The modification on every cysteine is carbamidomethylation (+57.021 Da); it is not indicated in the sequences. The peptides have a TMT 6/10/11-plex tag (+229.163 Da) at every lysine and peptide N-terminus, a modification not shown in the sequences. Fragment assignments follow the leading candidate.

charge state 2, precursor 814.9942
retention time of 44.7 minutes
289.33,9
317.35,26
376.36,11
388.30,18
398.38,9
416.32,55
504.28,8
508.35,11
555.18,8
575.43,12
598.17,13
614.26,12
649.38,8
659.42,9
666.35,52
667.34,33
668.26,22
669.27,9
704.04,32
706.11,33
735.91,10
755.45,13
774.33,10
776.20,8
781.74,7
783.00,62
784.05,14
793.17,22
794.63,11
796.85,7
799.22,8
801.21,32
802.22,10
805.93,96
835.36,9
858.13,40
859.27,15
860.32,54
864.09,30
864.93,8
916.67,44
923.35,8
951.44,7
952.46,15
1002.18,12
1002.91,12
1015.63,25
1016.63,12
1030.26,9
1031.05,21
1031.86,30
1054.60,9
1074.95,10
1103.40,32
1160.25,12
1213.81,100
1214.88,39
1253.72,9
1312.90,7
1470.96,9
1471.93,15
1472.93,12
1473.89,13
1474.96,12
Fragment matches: a1 = 289.33, b1 = 317.35, y1 = 376.36, a2 = 388.30, b2-H2O = 398.38, b2 = 416.32, y2 = 504.28, y7^2+ = 508.35, y3 = 575.43, b4 = 614.26, p-H2O^2+ = 805.93, b7 = 923.35, y7 = 1015.63, y7 13C = 1016.63, b8 = 1054.60, y9 = 1213.81, y9 13C = 1214.88, b10 = 1253.72, y10 = 1312.90
Top candidate: SVPTPLVMAQK 99%
Modifications: only the fixed ones
Explained intensity: 36%
Backbone bonds with an ion: 7 of 10
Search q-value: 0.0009
Protein: Proline and serine-rich protein 2 (PROSER2, Q86WR7)
Residues: 190-200
Organism: Homo sapiens
Residues whose order the peaks leave open: P3-T4, P5-V7

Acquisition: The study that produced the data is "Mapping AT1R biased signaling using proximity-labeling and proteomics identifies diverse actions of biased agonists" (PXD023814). The material is from Homo sapiens. Protease used: trypsin. The data were collected using CID fragmentation. The fragment scans are low resolution (about ±0.5 m/z).